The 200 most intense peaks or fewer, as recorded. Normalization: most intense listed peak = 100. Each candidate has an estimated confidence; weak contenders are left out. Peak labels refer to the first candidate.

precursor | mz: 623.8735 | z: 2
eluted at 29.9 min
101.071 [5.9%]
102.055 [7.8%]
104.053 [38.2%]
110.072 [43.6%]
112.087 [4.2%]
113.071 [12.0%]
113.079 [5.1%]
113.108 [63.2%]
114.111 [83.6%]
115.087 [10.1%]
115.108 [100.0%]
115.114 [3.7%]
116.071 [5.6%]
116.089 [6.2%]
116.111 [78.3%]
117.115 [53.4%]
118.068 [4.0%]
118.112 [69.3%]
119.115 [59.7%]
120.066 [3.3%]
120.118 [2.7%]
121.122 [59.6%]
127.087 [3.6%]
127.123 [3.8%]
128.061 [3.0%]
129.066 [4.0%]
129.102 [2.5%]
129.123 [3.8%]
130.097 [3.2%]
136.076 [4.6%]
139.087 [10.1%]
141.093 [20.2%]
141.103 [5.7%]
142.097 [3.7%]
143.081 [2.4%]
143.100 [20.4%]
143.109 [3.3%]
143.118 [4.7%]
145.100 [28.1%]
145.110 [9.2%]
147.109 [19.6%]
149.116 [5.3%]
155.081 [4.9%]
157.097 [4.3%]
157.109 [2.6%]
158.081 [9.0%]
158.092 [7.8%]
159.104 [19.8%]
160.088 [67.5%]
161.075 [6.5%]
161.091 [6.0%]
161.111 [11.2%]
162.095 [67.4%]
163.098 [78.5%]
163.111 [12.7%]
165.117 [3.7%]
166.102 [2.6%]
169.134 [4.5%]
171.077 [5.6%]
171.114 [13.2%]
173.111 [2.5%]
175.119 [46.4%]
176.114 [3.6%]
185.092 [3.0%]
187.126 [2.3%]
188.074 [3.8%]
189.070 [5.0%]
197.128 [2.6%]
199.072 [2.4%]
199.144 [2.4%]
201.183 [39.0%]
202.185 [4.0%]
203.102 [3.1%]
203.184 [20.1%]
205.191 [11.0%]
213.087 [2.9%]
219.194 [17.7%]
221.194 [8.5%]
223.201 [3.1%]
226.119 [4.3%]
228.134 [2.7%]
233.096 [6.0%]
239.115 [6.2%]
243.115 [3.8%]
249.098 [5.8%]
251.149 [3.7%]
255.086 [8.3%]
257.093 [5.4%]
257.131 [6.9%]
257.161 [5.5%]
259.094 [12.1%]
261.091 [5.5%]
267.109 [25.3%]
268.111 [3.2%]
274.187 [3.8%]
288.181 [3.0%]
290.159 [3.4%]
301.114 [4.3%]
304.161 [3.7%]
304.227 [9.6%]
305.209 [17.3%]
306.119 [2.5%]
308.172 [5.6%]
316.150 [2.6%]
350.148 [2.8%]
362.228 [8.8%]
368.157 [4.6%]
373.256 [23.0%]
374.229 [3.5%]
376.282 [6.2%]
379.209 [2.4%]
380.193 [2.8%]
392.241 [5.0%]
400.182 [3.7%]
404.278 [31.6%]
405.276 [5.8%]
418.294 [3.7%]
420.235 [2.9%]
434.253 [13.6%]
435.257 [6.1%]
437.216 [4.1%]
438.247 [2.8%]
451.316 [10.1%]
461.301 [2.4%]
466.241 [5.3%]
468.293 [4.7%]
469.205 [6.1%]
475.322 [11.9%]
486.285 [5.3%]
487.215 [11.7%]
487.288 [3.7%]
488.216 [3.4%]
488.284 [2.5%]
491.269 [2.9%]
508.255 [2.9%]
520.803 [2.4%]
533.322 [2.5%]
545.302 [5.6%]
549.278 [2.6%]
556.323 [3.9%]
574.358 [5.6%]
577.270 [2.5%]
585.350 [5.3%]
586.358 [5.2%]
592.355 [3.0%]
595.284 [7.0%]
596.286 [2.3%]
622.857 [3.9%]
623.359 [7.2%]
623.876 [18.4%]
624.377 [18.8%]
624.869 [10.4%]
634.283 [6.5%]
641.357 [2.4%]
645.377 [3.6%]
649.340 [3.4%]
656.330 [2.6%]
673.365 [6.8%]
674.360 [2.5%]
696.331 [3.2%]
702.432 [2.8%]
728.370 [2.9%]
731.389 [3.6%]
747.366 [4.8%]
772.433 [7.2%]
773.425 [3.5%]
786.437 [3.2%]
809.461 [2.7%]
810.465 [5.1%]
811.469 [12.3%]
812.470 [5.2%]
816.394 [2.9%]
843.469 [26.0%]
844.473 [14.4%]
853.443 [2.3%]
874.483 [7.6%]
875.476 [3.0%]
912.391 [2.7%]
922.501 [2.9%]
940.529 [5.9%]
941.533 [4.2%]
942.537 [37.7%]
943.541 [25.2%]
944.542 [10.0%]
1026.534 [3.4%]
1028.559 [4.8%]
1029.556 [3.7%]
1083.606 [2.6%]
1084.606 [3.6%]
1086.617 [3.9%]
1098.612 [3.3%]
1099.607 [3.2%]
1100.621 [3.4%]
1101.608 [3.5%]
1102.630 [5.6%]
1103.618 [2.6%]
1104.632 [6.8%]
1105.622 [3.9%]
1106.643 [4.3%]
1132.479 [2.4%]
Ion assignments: immonium Q (101.071); immonium R-NH3 (112.087); reporter (113.108); reporter (114.111); reporter (115.108); reporter (115.114); reporter (116.111); reporter (117.115); reporter (118.112); reporter (119.115); reporter (120.118); reporter (121.122); y1-H2O (157.109); y1-NH3 (158.092); y1 (175.119); y2-NH3 (257.161); y2 (274.187); y3 (373.256); a1 (376.282); b1 (404.278); b2 (475.322); y4 (488.284); y5 (545.302); precursor(2+) (623.876); precursor(2+)+i (624.377); y6-NH3 (656.330); y6 (673.365); y7 (772.433); y8 (843.469); y8+i (844.473); b6 (874.483)
First choice: (itraq8)-VAVQGDVVR, 0.99
Modified residues: an iTRAQ 8-plex tag on the N-terminus | Elemental formula: C47[13C]7H95N16[15N]O16 | Monoisotopic mass: 1245.7348 Da | Precursor mass error: -1.9 ppm | Backbone bonds with an ion: 8 of 8 | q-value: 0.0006 | Taxon: Homo sapiens

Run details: The sample comes from Homo sapiens. Recorded for this sample: material: uterosacral ligament connective tissue. Protein cleavage by trypsin. Run on Q Exactive.